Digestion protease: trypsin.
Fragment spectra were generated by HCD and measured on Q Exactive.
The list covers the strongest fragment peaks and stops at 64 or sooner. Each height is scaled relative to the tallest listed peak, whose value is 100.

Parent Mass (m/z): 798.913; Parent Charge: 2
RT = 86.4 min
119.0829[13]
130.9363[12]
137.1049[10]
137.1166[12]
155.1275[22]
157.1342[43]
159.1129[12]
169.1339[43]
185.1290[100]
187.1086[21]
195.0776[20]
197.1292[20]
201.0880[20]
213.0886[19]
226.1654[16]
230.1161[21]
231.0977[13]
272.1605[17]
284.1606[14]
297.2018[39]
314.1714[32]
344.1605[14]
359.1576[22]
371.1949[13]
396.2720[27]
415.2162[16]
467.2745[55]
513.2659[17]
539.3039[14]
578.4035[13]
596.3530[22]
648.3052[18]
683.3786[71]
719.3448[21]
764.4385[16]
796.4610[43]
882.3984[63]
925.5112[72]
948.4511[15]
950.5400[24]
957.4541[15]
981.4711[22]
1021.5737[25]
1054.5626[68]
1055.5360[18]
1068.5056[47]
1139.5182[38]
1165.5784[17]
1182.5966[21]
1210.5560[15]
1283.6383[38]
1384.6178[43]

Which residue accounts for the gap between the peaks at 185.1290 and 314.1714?
The residue mass of glutamate (E) is 129.0426, which matches the gap of 129.0424.

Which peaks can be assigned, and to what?
137.12 = y1-H2O, 155.13 = y1, 157.13 = a2, 185.13 = b2, 201.09 = int(AE), 213.09 = int(ET-H2O), 226.17 = y2, 230.12 = int(TQ), 231.10 = int(ET), 272.16 = int(ISA), 297.20 = y3, 314.17 = b3, 359.16 = int(ETQ), 371.19 = int(AEVA), 396.27 = y4, 415.22 = b4, 596.35 = y6, 683.38 = y7, 796.46 = y8, 925.51 = y9, 1054.56 = y10, 1165.58 = y11-NH3, 1182.60 = y11, 1283.64 = y12

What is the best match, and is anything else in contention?
* LAETQEEISAEVAAK(+8.01), probability 0.99

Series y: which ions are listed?
y1, y2, y3, y4, y6, y7, y8, y9, y10, y11 and y12.